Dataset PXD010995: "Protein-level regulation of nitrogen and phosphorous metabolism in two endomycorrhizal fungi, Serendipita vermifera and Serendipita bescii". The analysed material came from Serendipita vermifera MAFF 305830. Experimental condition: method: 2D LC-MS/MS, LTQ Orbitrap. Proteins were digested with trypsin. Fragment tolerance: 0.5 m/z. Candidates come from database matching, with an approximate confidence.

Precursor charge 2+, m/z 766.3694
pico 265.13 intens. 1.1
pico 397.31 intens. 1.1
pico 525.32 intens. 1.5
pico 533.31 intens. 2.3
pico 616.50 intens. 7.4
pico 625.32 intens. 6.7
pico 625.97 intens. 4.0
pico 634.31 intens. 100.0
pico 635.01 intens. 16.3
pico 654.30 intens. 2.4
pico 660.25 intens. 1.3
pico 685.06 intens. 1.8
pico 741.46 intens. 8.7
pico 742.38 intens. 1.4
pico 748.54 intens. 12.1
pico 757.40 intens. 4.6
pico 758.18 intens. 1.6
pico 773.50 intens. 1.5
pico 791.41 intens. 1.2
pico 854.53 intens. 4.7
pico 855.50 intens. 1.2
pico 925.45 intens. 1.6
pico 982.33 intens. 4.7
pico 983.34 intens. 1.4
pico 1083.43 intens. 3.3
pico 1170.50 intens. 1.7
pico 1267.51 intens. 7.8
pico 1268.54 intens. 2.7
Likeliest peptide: YTPSTGALSEQYSK
Assignment confidence: 0.99
Formula: C67H102N16O25
Calculated monoisotopic mass: 1530.7202 Da
Bonds covered: 7 of 13
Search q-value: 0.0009
Protein's organism: Serendipita vermifera
Observed mass: 1530.724 Da
Fragment assignments:
265.13	b2
525.32	y4
625.32	y12-H2O++
634.31	y12++
654.30	y5
660.25	b7-H2O
741.46	y6
742.38	y6 13C
757.40	parent-H2O++
791.41	b8
854.53	y7
855.50	y7 13C
982.33	y9
983.34	y9 13C
1083.43	y10
1267.51	y12
1268.54	y12 13C